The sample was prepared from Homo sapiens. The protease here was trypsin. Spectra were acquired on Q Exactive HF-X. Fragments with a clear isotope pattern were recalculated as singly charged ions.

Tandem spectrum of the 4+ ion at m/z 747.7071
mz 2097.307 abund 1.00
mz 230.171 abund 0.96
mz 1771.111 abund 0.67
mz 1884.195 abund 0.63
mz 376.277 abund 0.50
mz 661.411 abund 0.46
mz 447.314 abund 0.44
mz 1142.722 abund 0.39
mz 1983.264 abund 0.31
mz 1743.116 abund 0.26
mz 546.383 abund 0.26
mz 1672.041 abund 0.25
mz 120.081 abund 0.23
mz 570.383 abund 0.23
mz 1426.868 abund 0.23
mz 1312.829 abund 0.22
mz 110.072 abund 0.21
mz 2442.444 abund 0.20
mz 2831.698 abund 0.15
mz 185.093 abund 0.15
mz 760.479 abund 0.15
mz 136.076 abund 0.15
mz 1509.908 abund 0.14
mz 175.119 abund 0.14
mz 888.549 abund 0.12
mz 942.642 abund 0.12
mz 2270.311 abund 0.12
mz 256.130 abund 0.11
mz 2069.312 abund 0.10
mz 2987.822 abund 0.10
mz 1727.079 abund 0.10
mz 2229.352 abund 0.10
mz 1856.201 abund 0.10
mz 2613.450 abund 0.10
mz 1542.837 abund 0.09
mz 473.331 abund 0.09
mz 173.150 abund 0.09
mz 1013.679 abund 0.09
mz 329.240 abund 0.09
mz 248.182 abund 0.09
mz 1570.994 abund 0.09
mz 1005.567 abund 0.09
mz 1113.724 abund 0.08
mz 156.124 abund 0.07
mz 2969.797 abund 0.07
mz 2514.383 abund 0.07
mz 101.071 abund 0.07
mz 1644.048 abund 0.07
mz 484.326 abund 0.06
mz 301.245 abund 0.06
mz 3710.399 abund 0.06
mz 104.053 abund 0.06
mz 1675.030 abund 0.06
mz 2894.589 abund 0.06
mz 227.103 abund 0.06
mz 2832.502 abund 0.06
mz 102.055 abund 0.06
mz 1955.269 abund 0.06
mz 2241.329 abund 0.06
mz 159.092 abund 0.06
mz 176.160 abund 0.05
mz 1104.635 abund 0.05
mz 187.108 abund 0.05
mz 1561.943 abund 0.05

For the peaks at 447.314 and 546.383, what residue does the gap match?
Subtraction gives 99.069, which matches the residue mass of valine (V) (99.068).

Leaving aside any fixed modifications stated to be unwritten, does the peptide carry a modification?
Yes, this peptide has a TMT 6/10/11-plex tag on the N-terminus, a TMT 6/10/11-plex tag on K4, a TMT 6/10/11-plex tag on K9 and a TMT 6/10/11-plex tag on K20.

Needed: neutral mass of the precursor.
2986.799 Da, from (m/z − 1.00728) × 4.

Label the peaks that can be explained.
102.055  imm E
104.053  imm M
230.171  whole tag
301.245  a1
329.240  b1
376.277  y1
447.314  y2
546.383  y3
661.411  y4
760.479  y5
1005.567  y7
1104.635  y8
1570.994  b9
1644.048  a10
1672.041  b10
1743.116  a11
1771.111  b11
1856.201  a12
1884.195  b12
1955.269  a13
1983.264  b13
2069.312  a14
2097.307  b14
2442.444  b17
2987.822  parent

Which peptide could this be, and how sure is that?
[TMT6plex]-VEGK[TMT6plex]GNGIK[TMT6plex]TVIVNMVDVAK[TMT6plex], near certain, 99%

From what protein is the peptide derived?
Eukaryotic translation initiation factor 5 (EIF5, P55010), residues 25 to 44.

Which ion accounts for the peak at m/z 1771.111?
The annotation at m/z 1771.111 is b11, which stands for the first 11 residues (VEGKGNGIKTV), charge 1+.

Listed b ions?
b1, b9, b10, b11, b12, b13, b14 and b17.

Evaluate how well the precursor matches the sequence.
A theoretical m/z of 747.7079 puts the error at -1.1 ppm.